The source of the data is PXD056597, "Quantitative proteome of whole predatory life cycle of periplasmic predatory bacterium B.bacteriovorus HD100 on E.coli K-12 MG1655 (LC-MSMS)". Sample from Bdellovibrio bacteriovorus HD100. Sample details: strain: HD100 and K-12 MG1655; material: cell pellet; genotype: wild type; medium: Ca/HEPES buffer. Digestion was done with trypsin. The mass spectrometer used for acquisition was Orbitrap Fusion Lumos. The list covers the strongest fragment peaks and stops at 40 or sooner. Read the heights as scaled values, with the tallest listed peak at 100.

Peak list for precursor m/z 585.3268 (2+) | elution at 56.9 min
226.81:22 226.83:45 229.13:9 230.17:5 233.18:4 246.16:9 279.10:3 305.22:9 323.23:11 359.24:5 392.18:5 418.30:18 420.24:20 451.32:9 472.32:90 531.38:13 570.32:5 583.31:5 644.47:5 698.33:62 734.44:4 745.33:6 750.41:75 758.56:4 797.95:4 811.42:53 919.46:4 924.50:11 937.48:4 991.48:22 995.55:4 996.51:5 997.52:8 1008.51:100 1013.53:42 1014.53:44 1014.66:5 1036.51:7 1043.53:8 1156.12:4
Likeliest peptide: [TMTpro]-DYDLIAR - 99%
PTMs: a TMTpro tag on the N-terminus; Calculated mass: 1168.6413 Da; Cleavages seen: 5 of 6; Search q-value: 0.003; Source protein: ABC-type ribose transporter, permease protein (rbsD, Q6MQM2); Position in protein: 173-179; Taxon: Bdellovibrio bacteriovorus; Order taken from the database: A6-R7
Peaks accounted for: 472.32 -> y4+, 750.41 -> y6+, 698.33 -> b3+, 811.42 -> b4+, 420.24 -> b1+, 924.50 -> b5+, 229.13 -> y2-NH3+, 246.16 -> y2+, 305.22 -> intact tag, 570.32 -> y5-NH3+, 359.24 -> y3+, 392.18 -> internal YDL, 583.31 -> b2+, 279.10 -> internal YD